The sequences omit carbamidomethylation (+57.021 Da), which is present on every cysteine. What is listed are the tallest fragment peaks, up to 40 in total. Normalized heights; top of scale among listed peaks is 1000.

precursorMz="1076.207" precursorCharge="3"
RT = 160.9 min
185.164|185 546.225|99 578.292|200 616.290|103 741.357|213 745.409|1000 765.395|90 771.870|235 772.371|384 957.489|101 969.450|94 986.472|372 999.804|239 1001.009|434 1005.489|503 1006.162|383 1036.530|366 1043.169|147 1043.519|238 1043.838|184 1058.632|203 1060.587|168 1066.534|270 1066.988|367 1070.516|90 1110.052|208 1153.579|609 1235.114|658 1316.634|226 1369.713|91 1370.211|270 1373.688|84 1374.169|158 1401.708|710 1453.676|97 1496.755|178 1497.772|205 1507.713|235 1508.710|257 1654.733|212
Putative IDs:
#1 VLGPNNYYSFASQQQKPEDTTIPSTELAK (90%)
PTMs: none
Calculated mass: 3225.5830 Da
Share of listed intensity explained: 59%
Bond coverage: 14 of 28
Protein match: 26S proteasome non-ATPase regulatory subunit 8 (PSMD8, P48556)
Residues: 309-337
Precursor neutral mass: 3225.599 Da
Residues whose order the peaks leave open: V1-L2, P4-N5, P17-D19, T20-I22, P23-K29
Matched peaks: a(2) (185.164); b(6)-NH3 (578.292); b(7)-NH3 (741.357); y(7) (745.409); y(14)^2+ (765.395); y(17)^2+ (957.489); y(26)^3+ (986.472); y(18)^2+ (1001.009); y(27)^3+ (1005.489); y(19)^2+ (1036.530); y(10) (1060.587); parent-NH3^3+ (1070.516); y(20)^2+ (1110.052); y(21)^2+ (1153.579); y(22)^2+ (1235.114); y(23)^2+ (1316.634); y(24)^2+ (1373.688); y(13) (1401.708); y(27)^2+ (1507.713)

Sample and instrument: Derived from Homo sapiens. Fragmentation by HCD.